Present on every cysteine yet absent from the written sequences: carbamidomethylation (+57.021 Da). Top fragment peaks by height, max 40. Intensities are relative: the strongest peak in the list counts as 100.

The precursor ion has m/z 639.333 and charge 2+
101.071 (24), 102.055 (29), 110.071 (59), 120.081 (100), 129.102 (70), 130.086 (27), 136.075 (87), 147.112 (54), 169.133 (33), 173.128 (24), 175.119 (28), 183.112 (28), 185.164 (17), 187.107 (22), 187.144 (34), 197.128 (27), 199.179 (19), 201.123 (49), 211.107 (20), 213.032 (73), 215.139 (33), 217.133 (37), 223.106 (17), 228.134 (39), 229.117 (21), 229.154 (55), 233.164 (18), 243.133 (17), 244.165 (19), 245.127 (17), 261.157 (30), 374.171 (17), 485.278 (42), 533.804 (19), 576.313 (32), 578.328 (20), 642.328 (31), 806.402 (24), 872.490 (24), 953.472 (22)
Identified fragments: immonium E = 102.055 | immonium F = 120.081 | y1-H2O = 129.102 | y1-NH3 = 130.086 | y1 = 147.112 | b2-NH3 = 211.107 | b2 = 228.134 | y2 = 261.157 | internal PFE = 374.171 | y5 = 576.313 | y7 = 806.402 | y8 = 953.472
Interpretation: LNPFETPAFNK
Conf.: 0.99
Modified residues: none; Matched intensity: 34%; Bond coverage: 6 of 10; Protein: Nardilysin (nrd1a, A0AC58HPQ1); Protein's organism: Danio rerio; Precursor neutral mass: 1276.651 Da; Order not fixed by the main ion series: L1-N2, E5-T6, P7-F9

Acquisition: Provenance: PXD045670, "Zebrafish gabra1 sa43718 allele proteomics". Taxonomy: Danio rerio. Sample conditions: material: whole brain homogenate. Digest: trypsin. The peptides were measured on Q Exactive.